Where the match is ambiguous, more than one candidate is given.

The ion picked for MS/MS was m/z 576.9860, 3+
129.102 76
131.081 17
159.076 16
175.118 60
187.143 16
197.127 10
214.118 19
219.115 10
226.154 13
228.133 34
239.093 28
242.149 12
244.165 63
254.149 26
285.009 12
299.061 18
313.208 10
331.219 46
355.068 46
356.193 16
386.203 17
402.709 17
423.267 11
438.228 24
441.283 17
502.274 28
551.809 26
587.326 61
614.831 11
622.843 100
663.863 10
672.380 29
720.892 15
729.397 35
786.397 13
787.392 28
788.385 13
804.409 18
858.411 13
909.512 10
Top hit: GTLNVAAVKAPGFGDRR, firm
Mods: none | Elemental formula: C75H125N25O22 | Precursor mass error: -4.0 ppm | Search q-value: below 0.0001 | From protein: Chaperonin GroEL (groEL, A0A0K2G9S5) | Residues: 268-284 | Taxon: Nitrospira moscoviensis | Observed mass: 1727.936 Da
Annotation: 131.081 = a2 | 159.076 = b2 | 175.118 = y1 | 214.118 = internal-NV | 228.133 = internal-LN | 242.149 = internal-VAA | 244.165 = a3 | 254.149 = b3-H2O | 313.208 = y2-H2O | 331.219 = y2 | 356.193 = internal-NVAA | 386.203 = b4 | 402.709 = y7++ | 438.228 = y8++ | 502.274 = y9++ | 551.809 = y10++ | 587.326 = y11++ | 622.843 = y12++ | 663.863 = y13-NH3++ | 672.380 = y13++ | 720.892 = y14-NH3++ | 729.397 = y14++ | 786.397 = y7-H2O | 804.409 = y7 | 858.411 = y8-NH3

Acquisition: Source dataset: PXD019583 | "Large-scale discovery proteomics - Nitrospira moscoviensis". Organism of origin: Nitrospira moscoviensis. Sample conditions: run type: fraction series; strain: M-1; genome: NZ_CP011801.1; material: cells; medium: NOB mineral salts medium with nitrite; setting: membrane bioreactor, steady state; extract: soluble protein fraction, high pH reversed-phase fractionated; fraction: high pH fraction 6. The peptides result from digestion with trypsin. The peptides were measured on Q Exactive.